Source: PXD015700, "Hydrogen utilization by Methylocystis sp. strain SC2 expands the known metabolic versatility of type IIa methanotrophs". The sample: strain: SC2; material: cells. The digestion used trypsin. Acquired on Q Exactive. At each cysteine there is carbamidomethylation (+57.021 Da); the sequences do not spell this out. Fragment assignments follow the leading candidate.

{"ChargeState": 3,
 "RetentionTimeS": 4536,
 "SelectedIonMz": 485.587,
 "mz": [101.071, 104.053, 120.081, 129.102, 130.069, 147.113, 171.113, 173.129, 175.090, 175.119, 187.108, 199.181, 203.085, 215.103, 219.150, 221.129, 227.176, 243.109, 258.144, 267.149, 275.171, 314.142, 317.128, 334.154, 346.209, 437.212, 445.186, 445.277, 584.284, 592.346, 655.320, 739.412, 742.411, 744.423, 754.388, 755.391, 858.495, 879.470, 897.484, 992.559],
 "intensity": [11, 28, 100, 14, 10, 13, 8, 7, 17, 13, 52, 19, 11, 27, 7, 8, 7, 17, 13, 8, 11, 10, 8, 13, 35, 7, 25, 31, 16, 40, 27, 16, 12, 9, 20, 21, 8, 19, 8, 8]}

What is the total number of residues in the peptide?
13 amino acid residues.

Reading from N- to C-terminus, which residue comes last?
Lysine [K].

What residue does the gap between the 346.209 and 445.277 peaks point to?
A gap of 99.068 fits valine (V), residue mass 99.068.

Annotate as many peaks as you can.
y1 (147.113) | y2 (275.171) | y3 (346.209) | y4 (445.277) | y5 (592.346) | y6 (739.412) | y8 (897.484) | b2 (203.085) | b3 (317.128) | b4 (445.186) | y1-H2O (129.102) | y2-NH3 (258.144) | y8-H2O (879.470) | y9-H2O (992.559) | a2 (175.090) | int. IG (171.113) | int. NQ (243.109) | immonium Q (101.071) | immonium M (104.053) | immonium F (120.081)

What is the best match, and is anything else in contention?
1. MANQIGTFFVAQK: near certain

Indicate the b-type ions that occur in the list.
b2, b3 and b4.

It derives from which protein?
Formate dehydrogenase subunit delta (F7D13_05505, A0ABX6EFH9, Methylocystis rosea), residues 12 to 24; number of other genes with the same peptide: 1.